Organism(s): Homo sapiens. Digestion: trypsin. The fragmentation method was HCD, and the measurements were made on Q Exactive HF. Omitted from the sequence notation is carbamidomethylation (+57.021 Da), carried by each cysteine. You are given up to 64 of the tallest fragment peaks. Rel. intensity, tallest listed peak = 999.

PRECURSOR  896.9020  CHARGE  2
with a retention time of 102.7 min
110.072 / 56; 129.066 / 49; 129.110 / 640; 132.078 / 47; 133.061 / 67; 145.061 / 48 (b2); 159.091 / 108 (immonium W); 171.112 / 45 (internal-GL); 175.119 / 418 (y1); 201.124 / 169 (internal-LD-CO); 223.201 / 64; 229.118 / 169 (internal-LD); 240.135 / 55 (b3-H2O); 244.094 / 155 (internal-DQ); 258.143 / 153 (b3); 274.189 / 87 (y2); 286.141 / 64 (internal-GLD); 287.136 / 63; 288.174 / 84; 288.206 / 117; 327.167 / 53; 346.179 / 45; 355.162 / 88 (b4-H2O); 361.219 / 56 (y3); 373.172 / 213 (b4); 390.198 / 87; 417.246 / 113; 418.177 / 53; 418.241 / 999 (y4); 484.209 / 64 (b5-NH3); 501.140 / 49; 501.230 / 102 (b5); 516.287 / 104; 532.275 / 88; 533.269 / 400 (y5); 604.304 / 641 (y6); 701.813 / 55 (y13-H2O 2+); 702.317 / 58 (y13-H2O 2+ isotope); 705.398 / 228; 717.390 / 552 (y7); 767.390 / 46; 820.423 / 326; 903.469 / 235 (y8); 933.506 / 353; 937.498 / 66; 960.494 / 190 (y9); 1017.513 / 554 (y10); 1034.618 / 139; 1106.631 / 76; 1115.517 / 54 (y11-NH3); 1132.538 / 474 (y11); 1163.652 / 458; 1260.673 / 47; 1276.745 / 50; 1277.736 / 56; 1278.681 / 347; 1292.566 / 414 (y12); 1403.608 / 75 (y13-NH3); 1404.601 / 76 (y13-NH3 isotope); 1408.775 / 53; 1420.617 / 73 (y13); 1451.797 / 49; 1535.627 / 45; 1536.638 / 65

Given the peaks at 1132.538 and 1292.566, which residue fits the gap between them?
A difference of 160.028 is observed; it matches cysteine (C) with carbamidomethylation, residue mass 160.031.

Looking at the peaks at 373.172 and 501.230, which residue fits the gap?
The difference is 128.058, which corresponds to glutamine (Q), residue mass 128.059.

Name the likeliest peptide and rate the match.
#1 SGLDQCDGGWLADGSVR | confident, 99%

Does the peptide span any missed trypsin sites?
No site was missed.

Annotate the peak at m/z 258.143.
At m/z 258.143: b3, corresponding to the first 3 residues (SGL), charge 1+.

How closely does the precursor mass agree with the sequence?
Error in ppm: +2.7 (calculated m/z 896.8996).